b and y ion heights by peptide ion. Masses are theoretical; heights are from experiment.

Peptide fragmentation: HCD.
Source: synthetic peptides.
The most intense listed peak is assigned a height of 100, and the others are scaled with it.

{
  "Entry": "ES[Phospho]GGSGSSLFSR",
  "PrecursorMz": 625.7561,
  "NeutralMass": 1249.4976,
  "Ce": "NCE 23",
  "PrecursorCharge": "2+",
  "Mz": [175.119, 262.151, 297.048, 409.219, 411.091, 420.714, 449.225, 477.736, 522.303, 561.235, 609.336, 696.367, 753.389, 840.421, 897.442, 954.464],
  "abundance": [16, 77, 9, 100, 7, 6, 4, 6, 37, 3, 82, 51, 93, 36, 13, 18],
  "annotation": ["y(1)", "y(2)", "b(2)", "y(3)", "b(4)", "y(8)(2+)", "y(9)(2+)", "y(10)(2+)", "y(4)", "y(11)(2+)", "y(5)", "y(6)", "y(7)", "y(8)", "y(9)", "y(10)"]
}

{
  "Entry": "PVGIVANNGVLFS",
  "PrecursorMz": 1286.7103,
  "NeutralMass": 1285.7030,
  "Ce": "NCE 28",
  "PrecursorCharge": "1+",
  "Mz": [197.128, 254.150, 367.234, 466.302, 537.340, 651.382, 750.378, 765.425, 822.447, 920.484, 921.515, 1034.599, 1090.589, 1181.668],
  "abundance": [8, 31, 77, 100, 66, 56, 17, 41, 38, 12, 98, 79, 11, 38],
  "annotation": ["b(2)", "b(3)", "b(4)", "b(5)", "b(6)", "b(7)", "y(7)", "b(8)", "b(9)", "y(9)", "b(10)", "b(11)", "y(11)", "b(12)"]
}

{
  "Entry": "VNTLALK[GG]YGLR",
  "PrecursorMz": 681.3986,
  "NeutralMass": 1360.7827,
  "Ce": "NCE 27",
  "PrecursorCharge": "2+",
  "Mz": [175.119, 214.119, 288.203, 315.166, 345.224, 428.250, 499.287, 508.288, 509.290, 524.319, 612.372, 631.864, 750.426, 854.509, 863.510, 934.547, 1017.573, 1047.631, 1148.679, 1262.722],
  "abundance": [11, 32, 5, 32, 15, 7, 10, 37, 4, 5, 6, 14, 43, 7, 66, 100, 4, 33, 57, 5],
  "annotation": ["y(1)", "b(2)", "y(2)", "b(3)", "y(3)", "b(4)", "b(5)", "y(4)", "b(8)(2+)", "y(8)(2+)", "b(6)", "y(10)(2+)", "y(5)", "b(7)", "y(6)", "y(7)", "b(8)", "y(8)", "y(9)", "y(10)"]
}

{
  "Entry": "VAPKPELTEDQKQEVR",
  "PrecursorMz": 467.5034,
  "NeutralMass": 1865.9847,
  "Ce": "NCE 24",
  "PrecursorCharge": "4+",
  "Mz": [171.113, 175.119, 274.187, 394.225, 403.230, 451.738, 491.251, 516.259, 531.289, 533.949, 566.300, 566.783, 589.979, 623.325, 687.847, 736.373, 800.420],
  "abundance": [24, 1, 5, 7, 1, 2, 6, 2, 3, 7, 87, 6, 34, 4, 1, 100, 2],
  "annotation": ["b(2)", "y(1)", "y(2)", "y(6)(2+)", "y(3)", "y(7)(2+)", "y(12)(3+)", "y(8)(2+)", "y(4)", "y(13)(3+)", "y(14)(3+)", "y(9)(2+)", "y(15)(3+)", "y(10)(2+)", "y(11)(2+)", "y(12)(2+)", "y(13)(2+)"]
}

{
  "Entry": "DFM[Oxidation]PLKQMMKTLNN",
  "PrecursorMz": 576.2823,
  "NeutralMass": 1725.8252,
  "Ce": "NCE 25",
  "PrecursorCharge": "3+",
  "Mz": [133.061, 247.104, 263.103, 410.138, 426.209, 438.718, 461.235, 490.239, 504.238, 554.286, 569.758, 589.330, 610.828, 620.275, 659.354, 684.330, 720.371, 732.872, 740.872, 748.370, 806.406, 851.411, 876.428, 979.470, 1007.469, 1138.509],
  "abundance": [41, 8, 17, 26, 2, 7, 2, 2, 2, 8, 1, 9, 3, 4, 100, 3, 18, 41, 6, 2, 2, 7, 7, 2, 2, 2],
  "annotation": ["y(1)", "y(2)", "b(2)", "b(3)", "y(7)(2+)", "b(7)(2+)", "y(4)", "y(8)(2+)", "b(8)(2+)", "y(9)(2+)", "b(9)(2+)", "y(5)", "y(10)(2+)", "b(5)", "y(11)(2+)", "b(11)(2+)", "y(6)", "y(12)(2+)", "b(12)(2+)", "b(6)", "y(13)(2+)", "y(7)", "b(7)", "y(8)", "b(8)", "b(9)"]
}

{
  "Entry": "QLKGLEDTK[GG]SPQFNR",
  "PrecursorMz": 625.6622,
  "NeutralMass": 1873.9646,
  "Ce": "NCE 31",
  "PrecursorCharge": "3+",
  "Mz": [175.119, 242.150, 289.162, 331.174, 374.690, 436.230, 495.759, 540.350, 546.283, 564.289, 603.797, 607.822, 661.342, 668.318, 669.393, 748.374, 753.371, 784.420, 817.418, 873.960, 885.468, 990.512, 1091.559, 1206.586, 1214.638],
  "abundance": [7, 3, 6, 28, 8, 12, 5, 2, 10, 10, 2, 3, 100, 1, 2, 69, 3, 5, 11, 1, 16, 5, 2, 1, 1],
  "annotation": ["y(1)", "b(2)", "y(2)", "y(5)(2+)", "y(6)(2+)", "y(3)", "y(7)(2+)", "b(5)", "y(8)(2+)", "y(4)", "y(9)(2+)", "b(10)(2+)", "y(5)", "y(10)(2+)", "b(6)", "y(6)", "y(12)(2+)", "b(7)", "y(13)(2+)", "y(14)(2+)", "b(8)", "y(7)", "y(8)", "y(9)", "b(10)"]
}

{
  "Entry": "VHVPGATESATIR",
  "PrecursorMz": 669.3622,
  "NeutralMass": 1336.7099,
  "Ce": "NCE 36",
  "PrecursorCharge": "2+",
  "Mz": [175.119, 237.135, 288.203, 336.203, 501.764, 547.320, 676.362, 777.410, 848.447, 905.469, 1002.521, 1101.590],
  "abundance": [5, 100, 1, 49, 4, 6, 1, 2, 2, 6, 99, 15],
  "annotation": ["y(1)", "b(2)", "y(2)", "b(3)", "y(10)(2+)", "y(5)", "y(6)", "y(7)", "y(8)", "y(9)", "y(10)", "y(11)"]
}

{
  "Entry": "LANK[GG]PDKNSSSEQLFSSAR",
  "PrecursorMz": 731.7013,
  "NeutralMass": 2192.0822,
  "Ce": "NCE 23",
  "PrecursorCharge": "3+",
  "Mz": [175.119, 185.128, 246.156, 299.171, 333.188, 404.719, 420.220, 469.241, 498.267, 541.309, 541.783, 567.289, 585.299, 599.789, 628.815, 656.810, 680.373, 693.336, 720.857, 753.389, 757.366, 778.371, 808.431, 813.908, 826.897, 881.484, 887.442, 930.958, 937.474, 947.966, 974.474, 1004.988, 1024.506, 1040.506, 1082.559, 1111.538, 1169.591, 1198.570, 1256.623, 1385.666],
  "abundance": [5, 11, 5, 5, 9, 6, 40, 3, 4, 41, 16, 100, 17, 3, 15, 6, 63, 45, 7, 3, 72, 3, 42, 87, 77, 4, 26, 7, 18, 15, 4, 21, 27, 7, 6, 13, 7, 6, 5, 7],
  "annotation": ["y(1)", "b(2)", "y(2)", "b(3)", "y(3)", "y(7)(2+)", "y(4)", "y(8)(2+)", "b(8)(2+)", "b(4)", "b(9)(2+)", "y(5)", "b(10)(2+)", "y(11)(2+)", "b(11)(2+)", "y(12)(2+)", "y(6)", "b(12)(2+)", "y(13)(2+)", "b(6)", "b(13)(2+)", "y(14)(2+)", "y(7)", "b(14)(2+)", "y(15)(2+)", "b(7)", "b(15)(2+)", "b(16)(2+)", "y(8)", "y(16)(2+)", "b(17)(2+)", "y(17)(2+)", "y(9)", "y(18)(2+)", "b(9)", "y(10)", "b(10)", "y(11)", "b(11)", "b(12)"]
}

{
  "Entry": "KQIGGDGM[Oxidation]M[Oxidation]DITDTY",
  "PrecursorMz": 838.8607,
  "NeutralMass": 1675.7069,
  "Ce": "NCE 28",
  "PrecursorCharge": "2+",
  "Mz": [182.081, 257.161, 283.129, 370.245, 398.156, 427.266, 499.203, 533.221, 589.763, 599.315, 640.286, 656.336, 697.800, 748.324, 803.372, 950.407, 1065.434, 1178.518, 1279.566, 1394.593],
  "abundance": [29, 9, 100, 50, 15, 10, 14, 54, 15, 27, 33, 10, 19, 33, 17, 9, 38, 56, 24, 14],
  "annotation": ["y(1)", "b(2)", "y(2)", "b(3)", "y(3)", "b(4)", "y(4)", "b(10)(2+)", "b(11)(2+)", "b(6)", "b(12)(2+)", "b(7)", "b(13)(2+)", "b(14)(2+)", "b(8)", "b(9)", "b(10)", "b(11)", "b(12)", "b(13)"]
}